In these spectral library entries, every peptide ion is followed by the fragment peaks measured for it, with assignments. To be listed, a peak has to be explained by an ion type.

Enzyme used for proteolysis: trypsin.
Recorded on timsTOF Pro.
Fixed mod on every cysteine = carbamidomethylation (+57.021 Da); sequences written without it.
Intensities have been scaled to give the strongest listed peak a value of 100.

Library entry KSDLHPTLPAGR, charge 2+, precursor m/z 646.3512
303.170 ... 6% a3
314.135 ... 6% b3-NH3
400.230 ... 11% y4
415.730 ... 8% y8-H2O++
444.239 ... 4% b4
553.305 ... 8% a5
581.298 ... 40% b5
614.356 ... 5% y6
637.349 ... 28% prec-H2O++
637.833 ... 6% prec-NH3++
694.375 ... 6% y7-NH3
711.406 ... 100% y7
848.464 ... 7% y8
961.565 ... 5% y9
1163.609 ... 4% y11
Probability: 99%

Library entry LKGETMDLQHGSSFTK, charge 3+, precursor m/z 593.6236
248.156 ... 11% y2
270.104 ... 5% int. GET-H2O
288.114 ... 6% int. GET
348.117 ... 16% int. TMD
382.186 ... 14% y7++
395.224 ... 11% y3
428.242 ... 5% b4
437.703 ... 5% y8-NH3++
482.255 ... 16% y4
502.756 ... 8% y9++
503.257 ... 9% y9++ M+1
529.292 ... 4% b5
555.929 ... 41% y15+++
560.263 ... 18% y10++
569.288 ... 15% y5
608.294 ... 6% y6-H2O
617.269 ... 8% y11-NH3++
625.789 ... 18% y11++
626.302 ... 100% y6
660.329 ... 7% b6
667.306 ... 5% y12-H2O++
667.803 ... 6% y12-NH3++
676.312 ... 32% y12++
684.314 ... 6% b13-NH3++
692.819 ... 4% b13++
731.821 ... 6% y13-H2O++
732.323 ... 10% y13-NH3++
740.832 ... 9% y13++
757.337 ... 14% b7-H2O
760.337 ... 17% y14-H2O++
763.364 ... 87% y7
769.342 ... 76% y14++
769.844 ... 99% y14++ M+1
775.351 ... 40% b7
824.882 ... 8% y15-NH3++
833.385 ... 22% y15++
873.405 ... 16% y8-H2O
874.395 ... 22% y8-NH3
888.436 ... 8% b8
891.424 ... 25% y8
1004.505 ... 16% y9
1016.498 ... 6% b9
1119.526 ... 17% y10
1120.535 ... 21% y10 M+1
1250.573 ... 8% y11
Probability: 99%